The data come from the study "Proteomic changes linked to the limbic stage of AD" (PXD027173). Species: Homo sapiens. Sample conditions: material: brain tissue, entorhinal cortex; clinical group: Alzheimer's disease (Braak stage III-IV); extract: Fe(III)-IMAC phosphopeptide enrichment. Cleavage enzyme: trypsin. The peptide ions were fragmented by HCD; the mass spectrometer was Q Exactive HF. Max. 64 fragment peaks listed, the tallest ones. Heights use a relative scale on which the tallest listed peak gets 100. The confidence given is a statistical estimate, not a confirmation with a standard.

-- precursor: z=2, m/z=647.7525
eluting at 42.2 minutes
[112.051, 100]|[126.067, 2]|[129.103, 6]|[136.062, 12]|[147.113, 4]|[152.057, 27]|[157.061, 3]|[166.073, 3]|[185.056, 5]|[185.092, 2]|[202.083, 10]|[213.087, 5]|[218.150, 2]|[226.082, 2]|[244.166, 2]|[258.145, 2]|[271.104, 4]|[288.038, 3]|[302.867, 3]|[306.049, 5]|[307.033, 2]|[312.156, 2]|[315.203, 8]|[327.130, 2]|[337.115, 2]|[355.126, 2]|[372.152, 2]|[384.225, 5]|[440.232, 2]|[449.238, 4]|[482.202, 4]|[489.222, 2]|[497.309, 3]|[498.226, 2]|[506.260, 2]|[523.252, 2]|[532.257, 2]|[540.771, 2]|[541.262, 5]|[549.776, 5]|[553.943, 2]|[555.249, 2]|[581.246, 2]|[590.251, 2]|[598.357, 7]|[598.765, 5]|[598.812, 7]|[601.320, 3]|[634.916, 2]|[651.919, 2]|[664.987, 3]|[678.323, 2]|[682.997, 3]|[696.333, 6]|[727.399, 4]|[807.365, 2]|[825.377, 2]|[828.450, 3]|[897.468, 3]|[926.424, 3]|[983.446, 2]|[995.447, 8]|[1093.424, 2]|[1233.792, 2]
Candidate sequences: {"SNS[Phospho]TETLS[Phospho]PAK": "firm"}
Modifications: phosphorylation on S3 and phosphorylation on S8
Chemical formula: C46H81N13O26P2
Explained intensity: 30%
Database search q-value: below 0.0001
From protein: Disintegrin and metalloproteinase domain-containing protein 22 (ADAM22, Q9P0K1)
Protein positions: 855-865
Order not fixed by the main ion series: S1-N2, T6-L7
Ion assignments:
y_1	147.113
y_2	218.150
y_3	315.203
y_4	482.202
y_6	696.333
y_7	825.377
y_8	926.424
y_9	1093.424
b_2	202.083
y_1-H2O	129.103
y_4-H3PO4	384.225
y_5-H3PO4	497.309
y_6-H3PO4	598.357
y_6-H2O	678.323
y_7-H3PO4	727.399
y_7-H2O	807.365
y_8-H3PO4	828.450
y_9-H3PO4	995.447
y_9-H3PO4^2	498.226
y_10-H3PO4^2	555.249
b_2-NH3	185.056
b_3-H3PO4	271.104
b_4-H3PO4	372.152
precursor-H3PO4^2	598.765